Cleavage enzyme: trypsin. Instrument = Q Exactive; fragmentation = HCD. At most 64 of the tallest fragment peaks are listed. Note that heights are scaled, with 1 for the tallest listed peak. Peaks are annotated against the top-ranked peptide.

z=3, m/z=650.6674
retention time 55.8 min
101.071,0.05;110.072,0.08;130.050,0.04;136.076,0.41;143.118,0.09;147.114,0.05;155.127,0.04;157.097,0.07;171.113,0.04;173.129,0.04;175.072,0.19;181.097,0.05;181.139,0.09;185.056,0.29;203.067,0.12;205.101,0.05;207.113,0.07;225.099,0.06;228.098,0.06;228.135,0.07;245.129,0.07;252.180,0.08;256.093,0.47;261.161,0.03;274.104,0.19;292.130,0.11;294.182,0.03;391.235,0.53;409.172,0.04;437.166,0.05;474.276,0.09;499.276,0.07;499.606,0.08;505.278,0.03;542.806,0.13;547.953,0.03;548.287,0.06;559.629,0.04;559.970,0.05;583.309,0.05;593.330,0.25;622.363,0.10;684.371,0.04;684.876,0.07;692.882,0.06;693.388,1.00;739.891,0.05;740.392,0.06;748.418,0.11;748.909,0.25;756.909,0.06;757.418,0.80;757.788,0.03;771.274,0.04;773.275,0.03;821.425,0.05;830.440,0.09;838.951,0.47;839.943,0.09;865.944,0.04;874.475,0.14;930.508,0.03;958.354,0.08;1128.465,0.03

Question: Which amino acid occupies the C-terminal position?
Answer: The residue is arginine (R).

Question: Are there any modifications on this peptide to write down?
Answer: Yes, report a heavy SILAC label on R11 and a heavy SILAC label on R17.

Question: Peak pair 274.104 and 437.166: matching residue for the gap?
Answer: The match is tyrosine (Y): gap 163.062, residue mass 163.063.

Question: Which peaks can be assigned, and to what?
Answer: 101.071 is imm. Q, 110.072 is imm. H, 136.076 is imm. Y, 175.072 is a2, 181.139 is y1, 185.056 is b2-H2O, 203.067 is b2, 256.093 is b3-H2O, 274.104 is b3, 292.130 is int(YQ), 409.172 is a4, 437.166 is b4, 474.276 is y8 2+, 542.806 is y9 2+, 593.330 is y10 2+, 622.363 is y6, 684.876 is y12-NH3 2+, 693.388 is y12 2+, 748.418 is y13-H2O 2+, 748.909 is y13-NH3 2+, 757.418 is y13 2+, 830.440 is y14-NH3 2+, 838.951 is y14 2+, 865.944 is y15-NH3 2+, 874.475 is y15 2+, 930.508 is y8-NH3

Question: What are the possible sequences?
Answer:
1. DSAYQSITHYR[Label:13C(6)]PVSASR[Label:13C(6)], confident, 99%

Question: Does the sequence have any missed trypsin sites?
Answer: There are none.